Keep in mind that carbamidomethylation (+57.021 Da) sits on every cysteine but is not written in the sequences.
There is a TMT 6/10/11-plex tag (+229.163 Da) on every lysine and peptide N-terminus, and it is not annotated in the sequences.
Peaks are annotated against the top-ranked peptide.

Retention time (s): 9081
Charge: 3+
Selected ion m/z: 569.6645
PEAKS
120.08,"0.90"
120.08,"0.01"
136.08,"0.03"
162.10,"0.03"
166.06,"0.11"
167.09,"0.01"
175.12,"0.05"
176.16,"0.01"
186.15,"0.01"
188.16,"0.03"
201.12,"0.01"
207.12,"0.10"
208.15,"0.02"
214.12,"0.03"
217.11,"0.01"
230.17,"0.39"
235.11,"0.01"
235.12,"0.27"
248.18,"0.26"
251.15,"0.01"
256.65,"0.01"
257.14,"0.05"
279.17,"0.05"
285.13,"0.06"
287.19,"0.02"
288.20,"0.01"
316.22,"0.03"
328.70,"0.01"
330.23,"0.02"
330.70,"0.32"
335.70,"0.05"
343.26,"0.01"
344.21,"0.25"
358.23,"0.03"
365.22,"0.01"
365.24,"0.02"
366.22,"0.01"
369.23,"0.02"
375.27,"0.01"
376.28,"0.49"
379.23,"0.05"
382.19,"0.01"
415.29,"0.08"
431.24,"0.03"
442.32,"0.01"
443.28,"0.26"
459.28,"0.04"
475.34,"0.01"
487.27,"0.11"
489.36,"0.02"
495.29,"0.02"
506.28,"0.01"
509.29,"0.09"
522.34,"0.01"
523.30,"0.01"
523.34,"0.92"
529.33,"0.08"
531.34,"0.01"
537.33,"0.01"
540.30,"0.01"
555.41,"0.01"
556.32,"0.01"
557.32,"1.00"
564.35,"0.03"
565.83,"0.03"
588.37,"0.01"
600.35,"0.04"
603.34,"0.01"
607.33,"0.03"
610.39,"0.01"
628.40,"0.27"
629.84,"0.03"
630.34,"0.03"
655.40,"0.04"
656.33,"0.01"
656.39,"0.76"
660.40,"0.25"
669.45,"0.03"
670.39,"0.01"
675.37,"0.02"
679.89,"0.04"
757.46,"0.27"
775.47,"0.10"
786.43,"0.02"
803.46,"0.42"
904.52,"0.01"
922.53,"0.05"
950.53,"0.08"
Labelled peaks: 376.28 is y1; 523.34 is y2; 660.40 is y3; 330.70 is y3++; 757.46 is y4; 379.23 is y4++; 904.52 is y5; 344.21 is b1; 443.28 is b2; 557.32 is b3; 656.39 is b4; 803.46 is b5; 950.53 is b6; 540.30 is b3-NH3; 786.43 is b5-NH3; 316.22 is a1; 415.29 is a2; 529.33 is a3; 628.40 is a4; 775.47 is a5; 922.53 is a6; 207.12 is int. PH-CO; 214.12 is int. VN; 235.12 is int. PH; 257.14 is int. HF-CO; 285.13 is int. HF; 382.19 is int. FPH; 120.08 is imm. F; 230.17 is cleaved tag
Suggested sequence: NVNVFFPHFK
How sure: secure, 99%
Next best: none
Modifications: only the fixed ones; Matched intensity: 81%; Cleavages seen: 9 of 9; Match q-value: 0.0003; Protein match: Ubiquitin-conjugating enzyme E2 variant 3 (UEVLD, Q8IX04); Species: Homo sapiens; Order not fixed by the main ion series: none

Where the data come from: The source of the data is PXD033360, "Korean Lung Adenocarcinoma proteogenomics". The sample originates from Homo sapiens. Conditions of this sample: material: lung tissue; clinical group: never-smoker lung adenocarcinoma without EGFR or ALK alteration; extract: tryptic peptides, high-pH reversed-phase fraction, global proteome; fraction: 5. Proteolysis: trypsin. Fragmentation by HCD; spectra measured on Q Exactive.